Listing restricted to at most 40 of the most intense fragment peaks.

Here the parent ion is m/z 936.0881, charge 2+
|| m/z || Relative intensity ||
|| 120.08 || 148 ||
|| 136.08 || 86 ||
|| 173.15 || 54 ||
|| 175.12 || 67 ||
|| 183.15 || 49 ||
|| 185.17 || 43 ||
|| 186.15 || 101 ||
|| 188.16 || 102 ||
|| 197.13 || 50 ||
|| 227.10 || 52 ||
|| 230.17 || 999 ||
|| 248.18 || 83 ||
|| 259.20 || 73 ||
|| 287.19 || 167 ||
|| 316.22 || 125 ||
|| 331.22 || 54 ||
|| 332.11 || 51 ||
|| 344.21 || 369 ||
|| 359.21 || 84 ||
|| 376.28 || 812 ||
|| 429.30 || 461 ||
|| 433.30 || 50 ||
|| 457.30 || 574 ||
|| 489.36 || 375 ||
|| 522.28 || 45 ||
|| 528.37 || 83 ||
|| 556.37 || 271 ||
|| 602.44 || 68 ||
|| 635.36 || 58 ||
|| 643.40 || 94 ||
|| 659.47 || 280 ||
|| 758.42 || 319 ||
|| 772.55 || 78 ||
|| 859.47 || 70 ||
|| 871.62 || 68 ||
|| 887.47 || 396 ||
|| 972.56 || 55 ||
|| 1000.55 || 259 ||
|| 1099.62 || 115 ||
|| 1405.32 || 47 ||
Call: [TMT6plex]-GGLVSDEIVIGIIK[TMT6plex]
Confidence: 0.99
Elemental formula: C80[13C]8H153N17[15N]2O24
Theoretical neutral mass: 1870.1545 Da
Error: +3.8 ppm
Bonds covered: 13 of 13
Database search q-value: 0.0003
Source protein: Adenylate kinase (EMIHUDRAFT_444171, R1CAB2)
Protein's organism: Emiliania huxleyi
Residues the ladder does not order: none
Ions assigned: {"tag ion": 230.17, "a1": 259.20, "b1": 287.19, "a2": 316.22, "int(SDE)": 332.11, "b2": 344.21, "y1": 376.28, "a3": 429.30, "b3": 457.30, "y2": 489.36, "a4": 528.37, "b4": 556.37, "y3": 602.44, "b5": 643.40, "y4": 659.47, "b6": 758.42, "y5": 772.55, "a7": 859.47, "y6": 871.62, "b7": 887.47, "a8": 972.56, "b8": 1000.55, "b9": 1099.62}

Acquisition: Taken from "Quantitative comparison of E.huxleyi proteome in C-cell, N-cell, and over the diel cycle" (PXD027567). Organism: Emiliania huxleyi. Protein cleavage by trypsin. The peptide ions were fragmented by HCD; the mass spectrometer was Q Exactive HF.